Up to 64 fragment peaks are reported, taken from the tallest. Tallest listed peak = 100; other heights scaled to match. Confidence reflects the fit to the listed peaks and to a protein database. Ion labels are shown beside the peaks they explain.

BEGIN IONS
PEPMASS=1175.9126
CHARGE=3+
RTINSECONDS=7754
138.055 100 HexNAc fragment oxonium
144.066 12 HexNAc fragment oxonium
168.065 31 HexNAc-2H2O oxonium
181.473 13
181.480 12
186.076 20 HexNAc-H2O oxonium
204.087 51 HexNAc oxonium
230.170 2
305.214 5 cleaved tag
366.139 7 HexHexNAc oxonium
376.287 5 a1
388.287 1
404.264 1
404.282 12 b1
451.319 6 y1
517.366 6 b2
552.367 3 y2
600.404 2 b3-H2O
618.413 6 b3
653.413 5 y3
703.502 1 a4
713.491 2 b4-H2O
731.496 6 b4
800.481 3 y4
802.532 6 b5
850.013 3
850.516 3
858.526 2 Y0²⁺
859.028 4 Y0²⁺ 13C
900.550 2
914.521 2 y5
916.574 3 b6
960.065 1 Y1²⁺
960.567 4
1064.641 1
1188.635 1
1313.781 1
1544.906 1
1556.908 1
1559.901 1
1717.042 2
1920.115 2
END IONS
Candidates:
  (+304.21)-VLTLANFTTK(+304.21) with an N-glycan of about 1810 Da, composition not settled (90%)

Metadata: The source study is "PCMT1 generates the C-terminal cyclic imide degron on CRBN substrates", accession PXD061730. Organisms in this study: Homo sapiens and Mus musculus. Digestion protease: trypsin. Measured on Orbitrap Eclipse (HCD).